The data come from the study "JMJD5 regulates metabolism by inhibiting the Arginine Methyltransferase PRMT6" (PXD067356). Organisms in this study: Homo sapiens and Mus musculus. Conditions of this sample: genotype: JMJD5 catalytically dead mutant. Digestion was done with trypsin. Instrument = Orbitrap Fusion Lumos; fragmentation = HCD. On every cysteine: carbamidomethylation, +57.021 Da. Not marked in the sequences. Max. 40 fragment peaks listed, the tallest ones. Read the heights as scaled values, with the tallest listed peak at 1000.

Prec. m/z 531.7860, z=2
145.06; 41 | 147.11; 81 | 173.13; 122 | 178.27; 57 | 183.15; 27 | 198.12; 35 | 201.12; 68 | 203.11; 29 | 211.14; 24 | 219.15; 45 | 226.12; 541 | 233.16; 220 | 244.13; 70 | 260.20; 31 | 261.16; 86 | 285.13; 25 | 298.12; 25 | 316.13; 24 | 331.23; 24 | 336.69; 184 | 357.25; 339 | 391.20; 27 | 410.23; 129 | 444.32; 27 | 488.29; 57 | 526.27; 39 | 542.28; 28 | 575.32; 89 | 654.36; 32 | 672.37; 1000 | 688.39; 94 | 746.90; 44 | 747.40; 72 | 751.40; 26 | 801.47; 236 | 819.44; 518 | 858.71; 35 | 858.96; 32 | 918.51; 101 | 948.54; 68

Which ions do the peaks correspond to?
672.37 y(6)
226.12 b(2)-H2O
819.44 y(7)
357.25 y(3)
336.69 y(6)^2
410.23 y(7)^2
918.51 y(8)
575.32 y(5)
147.11 y(1)
244.13 b(2)
488.29 y(4)
145.06 b(1)
526.27 internal-PSMPI
654.36 y(6)-H2O
260.20 y(2)
183.15 internal-PI-CO
391.20 b(3)
298.12 internal-PSM-H2O
316.13 internal-PSM
211.14 internal-PI

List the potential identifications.
[Carbamyl]-TVFPSMPIK
How sure: highly likely

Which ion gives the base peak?
m/z 672.37 is labelled y(6), which refers to the last 6 residues (PSMPIK), charge 1+.